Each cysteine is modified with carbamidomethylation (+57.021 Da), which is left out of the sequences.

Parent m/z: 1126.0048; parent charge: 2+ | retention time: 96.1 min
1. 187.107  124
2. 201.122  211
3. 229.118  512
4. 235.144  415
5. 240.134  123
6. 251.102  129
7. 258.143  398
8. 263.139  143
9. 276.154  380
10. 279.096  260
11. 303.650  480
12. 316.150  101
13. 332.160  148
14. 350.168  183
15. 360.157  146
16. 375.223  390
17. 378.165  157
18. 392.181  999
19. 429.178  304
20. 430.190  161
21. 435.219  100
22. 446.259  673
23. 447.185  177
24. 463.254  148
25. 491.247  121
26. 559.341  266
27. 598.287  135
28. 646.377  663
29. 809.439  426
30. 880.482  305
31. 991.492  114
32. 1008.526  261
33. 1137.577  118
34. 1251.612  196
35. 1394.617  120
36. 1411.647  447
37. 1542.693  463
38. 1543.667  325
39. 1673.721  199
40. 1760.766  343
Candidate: LDYVSMMCNEQAYSLAVEK - 0.99
PTMs: only the fixed ones; Chemical formula: C96H151N23O33S3; Monoisotopic mass: 2250.0007 Da; Bonds covered: 16 of 18; Protein: NADH dehydrogenase [ubiquinone] iron-sulfur protein 2, mitochondrial (NDUFS2, O75306); Position in protein: 139-157; Species: Homo sapiens; Neutral mass: 2249.995 Da
Marked peaks: b3 at 392.18, y4 at 446.26, y6 at 646.38, b2 at 229.12, y13 at 1542.69, y12 at 1411.65, y7 at 809.44, YV-CO internal at 235.14, y2-H2O at 258.14, y3 at 375.22, y2 at 276.15, y15 at 1760.77, y8 at 880.48, y5 at 559.34, y9 at 1008.53, DY internal at 279.10, a2 at 201.12, y14 at 1673.72, y11 at 1251.61, YVS internal at 350.17, DYV internal at 378.17, YVS-H2O internal at 332.16, a4 at 463.25, YV internal at 263.14, YS internal at 251.10, VS internal at 187.11, b4 at 491.25, y12-NH3 at 1394.62, y10 at 1137.58

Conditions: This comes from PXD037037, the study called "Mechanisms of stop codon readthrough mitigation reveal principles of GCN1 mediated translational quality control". Organisms in this study: Caenorhabditis elegans and Homo sapiens. Proteins were cut into peptides with trypsin. Fragmentation by HCD; spectra measured on Q Exactive HF.